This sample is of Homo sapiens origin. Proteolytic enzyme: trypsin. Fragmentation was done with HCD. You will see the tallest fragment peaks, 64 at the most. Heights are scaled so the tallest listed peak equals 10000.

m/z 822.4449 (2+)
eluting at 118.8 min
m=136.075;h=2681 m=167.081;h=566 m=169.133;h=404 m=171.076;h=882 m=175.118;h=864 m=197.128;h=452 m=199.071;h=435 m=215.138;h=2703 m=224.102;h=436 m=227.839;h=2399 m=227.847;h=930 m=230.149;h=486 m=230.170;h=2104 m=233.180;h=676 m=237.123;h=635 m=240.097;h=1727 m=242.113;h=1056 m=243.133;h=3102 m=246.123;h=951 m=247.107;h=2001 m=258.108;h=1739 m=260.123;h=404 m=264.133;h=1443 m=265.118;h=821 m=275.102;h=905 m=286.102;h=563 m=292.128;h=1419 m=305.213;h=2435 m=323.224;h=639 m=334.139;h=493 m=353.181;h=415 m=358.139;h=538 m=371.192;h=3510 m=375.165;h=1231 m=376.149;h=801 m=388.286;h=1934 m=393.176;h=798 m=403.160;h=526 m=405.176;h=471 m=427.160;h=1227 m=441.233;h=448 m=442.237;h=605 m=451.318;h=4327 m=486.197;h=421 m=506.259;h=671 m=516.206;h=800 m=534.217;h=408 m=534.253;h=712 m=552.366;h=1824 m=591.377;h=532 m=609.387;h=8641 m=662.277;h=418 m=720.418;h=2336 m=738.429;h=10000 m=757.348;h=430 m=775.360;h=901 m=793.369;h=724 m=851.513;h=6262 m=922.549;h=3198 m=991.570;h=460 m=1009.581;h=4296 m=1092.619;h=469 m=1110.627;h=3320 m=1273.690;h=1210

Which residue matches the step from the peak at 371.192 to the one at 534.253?
The distance between the peaks is 163.061, which fits the residue mass of tyrosine (Y), 163.063.

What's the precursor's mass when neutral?
First m/z − 1.00728, then × 2: 1642.875 Da.

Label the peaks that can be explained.
136.08 imm. Y | 215.14 a2 | 237.12 internal YT-28 | 240.10 internal EQ-18 | 242.11 internal TSA-18 | 243.13 b2 | 247.11 internal YT-18 | 258.11 internal EQ | 260.12 internal TSA | 264.13 internal QY-28 | 265.12 internal YT | 292.13 internal QY | 305.21 whole tag | 353.18 b3-18 | 371.19 b3 | 375.17 internal QYT-18 | 393.18 internal QYT | 451.32 y1 | 506.26 a4 | 534.25 b4 | 552.37 y2 | 591.38 y3-18 | 609.39 y3 | 720.42 y4-18 | 738.43 y4 | 775.36 b7-18 | 793.37 b7 | 851.51 y5 | 922.55 y6 | 991.57 y7-18 | 1009.58 y7 | 1092.62 y8-18 | 1110.63 y8 | 1273.69 y9

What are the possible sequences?
* LEQYTSAIEGTK(+304.21): 99%